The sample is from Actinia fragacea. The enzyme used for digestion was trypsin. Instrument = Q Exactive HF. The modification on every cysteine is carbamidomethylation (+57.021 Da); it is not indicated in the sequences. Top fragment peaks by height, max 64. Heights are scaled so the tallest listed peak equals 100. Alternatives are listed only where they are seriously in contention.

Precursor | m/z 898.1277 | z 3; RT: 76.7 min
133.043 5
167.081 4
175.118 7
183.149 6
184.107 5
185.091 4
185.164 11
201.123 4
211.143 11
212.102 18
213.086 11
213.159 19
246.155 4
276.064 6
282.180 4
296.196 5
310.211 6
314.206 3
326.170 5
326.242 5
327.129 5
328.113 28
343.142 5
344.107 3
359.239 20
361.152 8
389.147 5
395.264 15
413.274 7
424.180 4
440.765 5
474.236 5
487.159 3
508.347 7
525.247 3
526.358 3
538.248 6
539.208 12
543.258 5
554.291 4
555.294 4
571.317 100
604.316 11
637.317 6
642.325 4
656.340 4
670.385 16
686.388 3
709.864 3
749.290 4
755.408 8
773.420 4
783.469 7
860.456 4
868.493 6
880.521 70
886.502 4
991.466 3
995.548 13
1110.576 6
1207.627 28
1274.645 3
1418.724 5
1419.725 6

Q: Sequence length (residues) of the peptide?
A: Number of residues: 24.

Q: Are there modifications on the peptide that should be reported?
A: No, none.

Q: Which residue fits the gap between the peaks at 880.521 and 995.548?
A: It works out to 115.027, which fits aspartate (D) (residue mass 115.027).

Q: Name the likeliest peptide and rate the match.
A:
1) VLLSICSLLCDPNPDDPLVPDIAR, 99%

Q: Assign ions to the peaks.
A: 571.317 y5; 880.521 y8; 1207.627 y11; 328.113 int PDD; 359.239 y3; 213.159 b2; 212.102 int PN; 670.385 y6; 395.264 b4-H2O; 995.548 y9; 539.208 int PNPDD; 604.316 y11 2+; 211.143 int PL; 185.164 a2; 213.086 int DP; 755.408 b7-H2O; 361.152 int SIC; 413.274 b4; 508.347 b5-H2O; 783.469 y7; 175.118 y1; 868.493 b8-H2O; 1110.576 y10; 637.317 int PDDPLV; 276.064 int CD; 1419.725 y13 M+1; 538.248 int PDDPL; 183.149 int PL-CO; 310.211 int PLV; 440.765 y8 2+; 474.236 int LSIC; 326.242 b3; 326.170 int DPL; 1418.724 y13; 296.196 int LLS-H2O; 184.107 int PN-CO; 343.142 int SIC-H2O; 389.147 int LCD; 133.043 C(cam) immonium; 327.129 int DPN; 886.502 b8; 773.420 b7; 246.155 y2; 554.291 y5-NH3; 201.123 int LS; 185.091 int DP-CO; 424.180 int DPNP; 686.388 b6; 709.864 y13 2+; 314.206 int LLS; 487.159 int CDPN; 526.358 b5; 1274.645 b11

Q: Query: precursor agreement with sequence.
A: m/z calculated: 898.1277. Resulting error: 0.0 ppm.

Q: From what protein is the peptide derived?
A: E2 ubiquitin-conjugating enzyme (LOC116298536, A0A6P8IBK8, Actinia tenebrosa), residues 102 to 125.